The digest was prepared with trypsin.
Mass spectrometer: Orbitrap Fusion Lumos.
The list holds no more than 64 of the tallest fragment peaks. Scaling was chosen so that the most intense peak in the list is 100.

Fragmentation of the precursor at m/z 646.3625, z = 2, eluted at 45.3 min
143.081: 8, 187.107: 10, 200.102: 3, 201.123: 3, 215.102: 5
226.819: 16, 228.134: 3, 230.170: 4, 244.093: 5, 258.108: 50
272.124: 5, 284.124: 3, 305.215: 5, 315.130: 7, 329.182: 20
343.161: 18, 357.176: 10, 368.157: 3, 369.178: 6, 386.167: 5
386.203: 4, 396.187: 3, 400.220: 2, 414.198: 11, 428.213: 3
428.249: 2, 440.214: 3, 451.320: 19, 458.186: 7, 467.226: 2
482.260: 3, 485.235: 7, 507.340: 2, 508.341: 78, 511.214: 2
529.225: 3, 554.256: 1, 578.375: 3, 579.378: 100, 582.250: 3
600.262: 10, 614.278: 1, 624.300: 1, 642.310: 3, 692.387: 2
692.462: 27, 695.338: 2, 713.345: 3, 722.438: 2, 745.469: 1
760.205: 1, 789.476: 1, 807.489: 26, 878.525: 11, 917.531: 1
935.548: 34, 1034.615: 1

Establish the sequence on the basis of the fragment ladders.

The precursor is at m/z 646.3625, its charge is 2+, and its neutral mass is 1290.710 Da.

With water plus a proton (19.018) as the starting point, the y ladder from the C-terminus reads:
y1 451.320: +432.302 = K(+304.21)
y2 508.341: +57.021 = G
y3 579.378: +71.037 = A
y4 692.462: +113.084 = L/I
y5 807.489: +115.027 = D
y6 878.525: +71.036 = A
y7 935.548: +57.023 = G
y8 1034.615: +99.067 = V
MH+ - last y ion: 257.10 = a gap that fits A + W, or E + Q (order open)

b series read N-terminus first; origin at a proton (1.007):
b2 143.081: +142.074 = maybe A + A
b3 258.108: +115.027 = D
b4 357.176: +99.068 = V
b5 414.198: +57.022 = G
b6 485.235: +71.037 = A
b7 600.262: +115.027 = D
b8 713.345: +113.083 = L/I
Subtract the last b ion from the whole peptide (MH+, less water): 560.36 = a gap that fits K(+304.21) + Q (order open)

The steps fix <gap 142.074>DVGADLAGK(+304.21), where a mass stands for residues that they leave open. Mass does not tell L from I, so L stands for either.

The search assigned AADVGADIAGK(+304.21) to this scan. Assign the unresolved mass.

AA weighs 142.074, for the gap of 142.074.
Its calculated mass is 1290.710 Da, and the precursor gives 1290.710.

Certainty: 99%
Interpreted peaks: {"b2": 143.081, "internal DV-CO": 187.107, "internal DV": 215.102, "internal VGA": 228.134, "internal GAD": 244.093, "b3": 258.108, "internal DVG": 272.124, "cleaved tag": 305.215, "a4": 329.182, "internal ADVG": 343.161, "b4": 357.176, "a5": 386.203, "b5-H2O": 396.187, "b5": 414.198, "y1": 451.320, "b6-H2O": 467.226, "b6": 485.235, "y2": 508.341, "y3": 579.378, "b7-H2O": 582.250, "b7": 600.262, "y4": 692.462, "b8-H2O": 695.338, "b8": 713.345, "y5-H2O": 789.476, "y5": 807.489, "y6": 878.525, "y7-H2O": 917.531, "y7": 935.548, "y8": 1034.615}